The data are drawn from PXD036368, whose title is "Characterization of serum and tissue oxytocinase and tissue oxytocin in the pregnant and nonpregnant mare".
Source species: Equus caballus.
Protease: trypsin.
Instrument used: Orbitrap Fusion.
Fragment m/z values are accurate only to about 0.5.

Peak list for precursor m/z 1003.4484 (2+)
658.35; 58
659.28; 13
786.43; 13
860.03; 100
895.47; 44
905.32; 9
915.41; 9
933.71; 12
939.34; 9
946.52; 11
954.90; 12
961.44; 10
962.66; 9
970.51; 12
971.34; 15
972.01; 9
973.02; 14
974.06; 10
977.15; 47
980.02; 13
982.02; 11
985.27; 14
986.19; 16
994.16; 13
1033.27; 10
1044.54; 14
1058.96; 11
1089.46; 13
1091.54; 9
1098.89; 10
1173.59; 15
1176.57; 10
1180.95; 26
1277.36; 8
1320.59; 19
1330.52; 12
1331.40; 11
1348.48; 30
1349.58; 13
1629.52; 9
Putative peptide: SEAPETAM[Oxidation]EEEGAPALTEK
Certainty: firm, 99%
Mods: oxidation on M8; Molecular formula: C82H132N20O36S; Mass error: -0.6 ppm; Matched intensity: 52%; Bond coverage: 9 of 18; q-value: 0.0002; Observed mass: 2004.882 Da; Stretches of unproven order: S1-E2, P4-A7, P14-K19
Labelled peaks: 658.35 y6 | 786.43 y8 | 915.41 y9 | 1044.54 y10 | 1173.59 y11 | 1320.59 y12 | 860.03 y16 2+ | 895.47 y17 2+ | 1091.54 b10 | 1277.36 b12 | 1348.48 b13 | 1330.52 b13-H2O | 659.28 y6 M+1 | 1331.40 b13-H2O M+1 | 1349.58 b13 M+1